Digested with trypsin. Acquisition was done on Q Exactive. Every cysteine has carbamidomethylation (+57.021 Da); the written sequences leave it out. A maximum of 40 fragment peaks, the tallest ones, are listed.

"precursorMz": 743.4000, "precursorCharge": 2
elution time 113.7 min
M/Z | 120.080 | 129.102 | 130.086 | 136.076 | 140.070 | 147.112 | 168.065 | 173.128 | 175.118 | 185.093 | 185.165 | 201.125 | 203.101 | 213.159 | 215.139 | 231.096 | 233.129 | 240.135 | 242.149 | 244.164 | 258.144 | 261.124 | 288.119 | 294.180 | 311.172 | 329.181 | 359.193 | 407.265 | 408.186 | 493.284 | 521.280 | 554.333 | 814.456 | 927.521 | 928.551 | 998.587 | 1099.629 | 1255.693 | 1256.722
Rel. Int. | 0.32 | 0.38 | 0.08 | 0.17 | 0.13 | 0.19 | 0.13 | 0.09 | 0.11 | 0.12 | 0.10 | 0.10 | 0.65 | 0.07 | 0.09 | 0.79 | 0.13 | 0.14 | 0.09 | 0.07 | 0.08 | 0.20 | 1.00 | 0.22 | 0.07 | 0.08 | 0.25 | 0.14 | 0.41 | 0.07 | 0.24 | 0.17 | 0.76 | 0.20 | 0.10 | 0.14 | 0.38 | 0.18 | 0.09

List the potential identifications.
* TEGVTALPYFLFK (firm, 99%)

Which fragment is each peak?
120.080 immonium F, 129.102 y1-H2O, 130.086 y1-NH3, 136.076 immonium Y, 147.112 y1, 173.128 internal VT-CO, 201.125 internal VT, 203.101 a2, 231.096 b2, 233.129 internal PY-CO, 240.135 internal GVT-H2O, 258.144 internal GVT, 261.124 internal PY, 288.119 b3, 294.180 y2, 329.181 internal GVTA, 407.265 y3, 554.333 y4, 814.456 y6, 927.521 y7, 998.587 y8, 1099.629 y9, 1255.693 y11

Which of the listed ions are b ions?
b2 and b3.

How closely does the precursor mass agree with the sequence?
The calculated m/z is 743.4030, so the error is -4.1 ppm.

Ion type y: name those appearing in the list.
y1, y2, y3, y4, y6, y7, y8, y9 and y11.

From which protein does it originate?
Ubiquitin-like modifier-activating enzyme ATG7 (Atg7, Q641Y5), residues 186 to 198.